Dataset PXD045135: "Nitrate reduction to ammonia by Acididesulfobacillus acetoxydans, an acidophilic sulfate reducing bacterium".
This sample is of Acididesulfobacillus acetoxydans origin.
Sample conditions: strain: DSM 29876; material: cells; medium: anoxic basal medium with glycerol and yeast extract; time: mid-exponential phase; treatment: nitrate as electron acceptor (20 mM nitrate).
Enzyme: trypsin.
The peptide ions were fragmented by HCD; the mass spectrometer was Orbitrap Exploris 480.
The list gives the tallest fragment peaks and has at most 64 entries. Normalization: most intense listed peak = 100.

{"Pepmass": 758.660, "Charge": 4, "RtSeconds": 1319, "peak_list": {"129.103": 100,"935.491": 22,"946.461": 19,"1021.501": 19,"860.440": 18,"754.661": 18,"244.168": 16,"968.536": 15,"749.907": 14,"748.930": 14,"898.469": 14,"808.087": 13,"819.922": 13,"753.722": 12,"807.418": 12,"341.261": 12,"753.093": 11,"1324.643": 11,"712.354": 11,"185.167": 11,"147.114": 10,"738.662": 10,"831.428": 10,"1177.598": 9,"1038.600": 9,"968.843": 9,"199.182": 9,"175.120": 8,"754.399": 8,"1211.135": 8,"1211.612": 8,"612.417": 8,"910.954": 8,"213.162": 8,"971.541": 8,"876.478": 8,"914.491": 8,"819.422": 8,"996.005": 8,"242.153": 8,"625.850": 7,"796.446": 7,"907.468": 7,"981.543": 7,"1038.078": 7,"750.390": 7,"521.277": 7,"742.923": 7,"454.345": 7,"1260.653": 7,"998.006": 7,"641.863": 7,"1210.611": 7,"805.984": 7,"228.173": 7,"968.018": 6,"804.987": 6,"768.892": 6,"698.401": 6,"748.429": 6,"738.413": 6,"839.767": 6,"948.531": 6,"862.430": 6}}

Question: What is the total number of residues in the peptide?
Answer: It contains 27 residues.

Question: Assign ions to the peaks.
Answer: 129.103 is y1-H2O+; 147.114 is y1+; 228.173 is b2+; 244.168 is y2+; 341.261 is b3+; 454.345 is b4+; 521.277 is y4+; 612.417 is b6+; 712.354 is y12++; 748.429 is b14++; 754.399 is p-NH3++++; 768.892 is y13++; 796.446 is b15-NH3++; 804.987 is b15++; 807.418 is y21+++; 819.422 is y14++; 819.922 is y14++ isotope; 907.468 is y7+; 935.491 is y25+++; 968.536 is y26+++; 998.006 is y17++; 1021.501 is y8+; 1177.598 is y10+; 1210.611 is y21++; 1324.643 is y11+

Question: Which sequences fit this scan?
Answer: KVIISAPAKEEDITIVM(ox)GVNEEKYNPK
Probability: 0.99

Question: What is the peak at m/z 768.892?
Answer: Ion y13++ is the peak at m/z 768.892: the last 13 residues (IVMGVNEEKYNPK), charge 2+.

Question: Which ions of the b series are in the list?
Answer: b2, b3, b4, b6, b14 and b15.